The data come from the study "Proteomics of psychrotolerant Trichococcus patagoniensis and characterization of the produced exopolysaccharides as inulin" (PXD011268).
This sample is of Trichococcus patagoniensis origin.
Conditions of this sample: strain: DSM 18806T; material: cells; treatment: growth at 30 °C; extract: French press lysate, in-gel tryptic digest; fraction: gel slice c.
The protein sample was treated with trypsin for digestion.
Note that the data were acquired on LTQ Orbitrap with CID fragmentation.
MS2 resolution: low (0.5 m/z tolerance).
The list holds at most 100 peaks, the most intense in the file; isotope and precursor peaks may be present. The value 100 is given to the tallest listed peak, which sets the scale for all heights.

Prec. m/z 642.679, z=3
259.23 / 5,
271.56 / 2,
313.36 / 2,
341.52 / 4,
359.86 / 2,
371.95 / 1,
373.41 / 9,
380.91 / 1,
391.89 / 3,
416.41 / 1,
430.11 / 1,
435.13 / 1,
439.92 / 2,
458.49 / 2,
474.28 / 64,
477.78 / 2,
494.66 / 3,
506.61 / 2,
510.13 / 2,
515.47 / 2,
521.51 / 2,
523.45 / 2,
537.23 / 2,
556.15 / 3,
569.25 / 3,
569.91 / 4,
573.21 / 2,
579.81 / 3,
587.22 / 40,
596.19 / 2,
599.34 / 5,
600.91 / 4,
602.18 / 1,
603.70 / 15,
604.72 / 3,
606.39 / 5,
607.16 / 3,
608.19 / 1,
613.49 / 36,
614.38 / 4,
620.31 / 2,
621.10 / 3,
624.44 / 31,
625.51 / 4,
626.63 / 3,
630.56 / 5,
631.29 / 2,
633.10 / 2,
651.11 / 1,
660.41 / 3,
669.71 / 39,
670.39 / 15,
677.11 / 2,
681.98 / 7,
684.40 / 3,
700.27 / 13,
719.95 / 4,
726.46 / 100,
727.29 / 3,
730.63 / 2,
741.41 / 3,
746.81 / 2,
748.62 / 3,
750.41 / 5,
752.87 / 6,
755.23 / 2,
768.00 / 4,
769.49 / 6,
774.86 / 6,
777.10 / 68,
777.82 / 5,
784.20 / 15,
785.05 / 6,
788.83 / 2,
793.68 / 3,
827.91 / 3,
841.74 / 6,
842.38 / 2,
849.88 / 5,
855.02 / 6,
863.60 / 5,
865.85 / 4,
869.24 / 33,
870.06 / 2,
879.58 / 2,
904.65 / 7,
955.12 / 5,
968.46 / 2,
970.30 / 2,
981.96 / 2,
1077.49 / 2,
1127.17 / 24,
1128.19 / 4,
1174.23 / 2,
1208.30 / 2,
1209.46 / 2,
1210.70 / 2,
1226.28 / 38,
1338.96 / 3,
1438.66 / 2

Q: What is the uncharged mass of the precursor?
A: In daltons, 1925.015, from (m/z − 1.00728) × 3.

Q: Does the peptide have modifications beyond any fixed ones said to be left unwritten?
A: Modifications to report: none.

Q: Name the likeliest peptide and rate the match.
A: {"VAGIEDQELGDVLLTPTR": "secure"}

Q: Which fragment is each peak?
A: 726.46: b14++; 777.10: b15++; 474.28: y4; 587.22: y5; 1226.28: b12; 613.49: b12++; 1127.17: b11; 784.20: y14-H2O++; 670.39: b13++; 700.27: y6; 373.41: y3; 849.88: y15++; 1128.19: b11 isotope; 569.25: y5-H2O; 506.61: b10++